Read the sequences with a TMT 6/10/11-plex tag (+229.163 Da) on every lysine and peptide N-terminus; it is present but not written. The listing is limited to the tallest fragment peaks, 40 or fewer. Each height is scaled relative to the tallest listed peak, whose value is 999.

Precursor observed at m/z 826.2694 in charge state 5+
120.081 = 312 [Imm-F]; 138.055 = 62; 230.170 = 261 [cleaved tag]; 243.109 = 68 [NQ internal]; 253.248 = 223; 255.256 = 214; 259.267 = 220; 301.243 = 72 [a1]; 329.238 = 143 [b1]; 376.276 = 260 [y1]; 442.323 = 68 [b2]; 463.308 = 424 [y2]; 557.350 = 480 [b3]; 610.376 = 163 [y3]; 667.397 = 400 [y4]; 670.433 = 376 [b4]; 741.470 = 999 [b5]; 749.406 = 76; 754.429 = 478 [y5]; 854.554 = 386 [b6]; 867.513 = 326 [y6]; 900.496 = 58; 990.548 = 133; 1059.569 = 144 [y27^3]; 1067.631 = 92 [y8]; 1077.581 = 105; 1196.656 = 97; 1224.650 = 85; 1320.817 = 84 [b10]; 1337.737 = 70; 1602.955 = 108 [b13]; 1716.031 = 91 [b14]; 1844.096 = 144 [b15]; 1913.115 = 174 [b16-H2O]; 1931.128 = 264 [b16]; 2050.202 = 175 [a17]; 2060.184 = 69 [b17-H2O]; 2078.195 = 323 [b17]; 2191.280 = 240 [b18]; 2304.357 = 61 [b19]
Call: VLDLAIPVNRPGQIQSFLLSGNQNQQSILSGFSK - tentative, 50%; alternatively VLDLAIPVNRPGQLQSFLLSGNQNQQSILSGFSK - tentative, 50%
Mass alone cannot separate the I and L versions.
Precursor neutral mass: 4126.311 Da

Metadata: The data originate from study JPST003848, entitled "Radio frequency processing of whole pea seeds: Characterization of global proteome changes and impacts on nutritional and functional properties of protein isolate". This sample is of Lathyrus oleraceus subsp. oleraceus origin. The digesting enzyme was trypsin. The peptides were measured on Q Exactive.